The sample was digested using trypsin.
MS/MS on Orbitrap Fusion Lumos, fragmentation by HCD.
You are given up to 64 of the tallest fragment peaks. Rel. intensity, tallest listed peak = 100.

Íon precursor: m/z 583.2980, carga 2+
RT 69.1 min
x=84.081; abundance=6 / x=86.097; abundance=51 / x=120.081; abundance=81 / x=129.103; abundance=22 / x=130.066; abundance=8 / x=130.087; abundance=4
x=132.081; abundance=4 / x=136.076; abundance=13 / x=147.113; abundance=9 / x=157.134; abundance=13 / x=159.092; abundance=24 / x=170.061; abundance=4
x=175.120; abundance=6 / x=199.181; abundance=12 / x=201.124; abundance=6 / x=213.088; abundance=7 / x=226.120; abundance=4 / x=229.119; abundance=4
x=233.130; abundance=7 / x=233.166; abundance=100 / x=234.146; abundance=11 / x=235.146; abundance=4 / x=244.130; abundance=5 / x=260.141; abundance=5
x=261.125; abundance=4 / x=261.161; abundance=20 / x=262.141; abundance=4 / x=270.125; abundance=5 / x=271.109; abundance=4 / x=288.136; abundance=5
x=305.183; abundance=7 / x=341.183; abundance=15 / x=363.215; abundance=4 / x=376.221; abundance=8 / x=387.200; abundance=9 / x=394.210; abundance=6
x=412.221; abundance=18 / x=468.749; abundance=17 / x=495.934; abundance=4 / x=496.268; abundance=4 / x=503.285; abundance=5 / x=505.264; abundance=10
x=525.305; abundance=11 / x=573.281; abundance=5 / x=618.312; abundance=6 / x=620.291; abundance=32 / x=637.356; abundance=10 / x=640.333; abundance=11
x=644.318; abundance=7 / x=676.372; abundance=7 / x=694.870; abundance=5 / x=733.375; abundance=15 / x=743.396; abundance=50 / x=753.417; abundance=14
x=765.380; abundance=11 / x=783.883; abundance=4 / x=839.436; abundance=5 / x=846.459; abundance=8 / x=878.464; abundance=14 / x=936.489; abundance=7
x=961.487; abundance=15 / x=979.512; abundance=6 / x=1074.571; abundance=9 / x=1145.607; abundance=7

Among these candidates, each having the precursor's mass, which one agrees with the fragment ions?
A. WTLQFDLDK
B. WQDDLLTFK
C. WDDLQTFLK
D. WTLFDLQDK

Answer: D (WTLFDLQDK). The b and y ion matches total 6 for A, 2 for B, 2 for C and 8 for D.

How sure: very strong, 99%
Peak assignments: 147.113 y1 | 262.141 y2 | 503.285 y4 | 618.312 y5 | 765.380 y6 | 878.464 y7 | 979.512 y8 | 288.136 b2 | 129.103 y1-18 | 130.087 y1-17 | 244.130 y2-18 | 270.125 b2-18 | 260.141 a2 | 84.081 imm K-17 | 86.097 imm L/I | 120.081 imm F | 159.092 imm W
Probable second peptide in the scan: FLPDKAIDLIDEAASK [z=3] - 234.146 y2 | 261.161 b2 | 305.183 y3 | 376.221 y4 | 505.264 y5 | 620.291 y6 | 733.375 y7 | 846.459 y8 | 961.487 y9 | 1074.571 y10 | 1145.607 y11